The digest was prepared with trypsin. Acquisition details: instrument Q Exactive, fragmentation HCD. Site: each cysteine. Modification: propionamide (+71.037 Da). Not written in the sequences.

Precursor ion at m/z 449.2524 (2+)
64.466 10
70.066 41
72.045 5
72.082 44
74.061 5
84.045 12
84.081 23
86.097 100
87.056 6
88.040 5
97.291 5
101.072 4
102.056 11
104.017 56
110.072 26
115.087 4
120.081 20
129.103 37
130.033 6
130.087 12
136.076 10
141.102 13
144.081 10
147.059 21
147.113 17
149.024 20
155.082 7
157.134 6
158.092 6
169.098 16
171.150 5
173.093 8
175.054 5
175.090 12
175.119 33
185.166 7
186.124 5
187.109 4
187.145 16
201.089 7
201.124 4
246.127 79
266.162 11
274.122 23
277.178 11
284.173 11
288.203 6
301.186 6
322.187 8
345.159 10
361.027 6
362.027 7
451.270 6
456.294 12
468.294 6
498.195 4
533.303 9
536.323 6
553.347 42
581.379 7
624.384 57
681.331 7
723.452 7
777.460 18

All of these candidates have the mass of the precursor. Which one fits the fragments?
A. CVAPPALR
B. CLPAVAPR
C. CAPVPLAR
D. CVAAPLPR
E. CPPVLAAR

A fits best. Matching the b and y ions to the spectrum gives 9 for A, 2 for B, 3 for C, 7 for D and 2 for E.

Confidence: 0.99
Peak labels: 175.119 y1 | 288.203 y2 | 456.294 y4 | 553.347 y5 | 277.178 y5++ | 624.384 y6 | 723.452 y7 | 274.122 b2 | 345.159 b3 | 158.092 y1-NH3 | 536.323 y5-NH3 | 147.059 a1 | 246.127 a2 | 141.102 int AP-CO | 169.098 int AP | 70.066 P immonium | 72.082 V immonium | 86.097 L/I immonium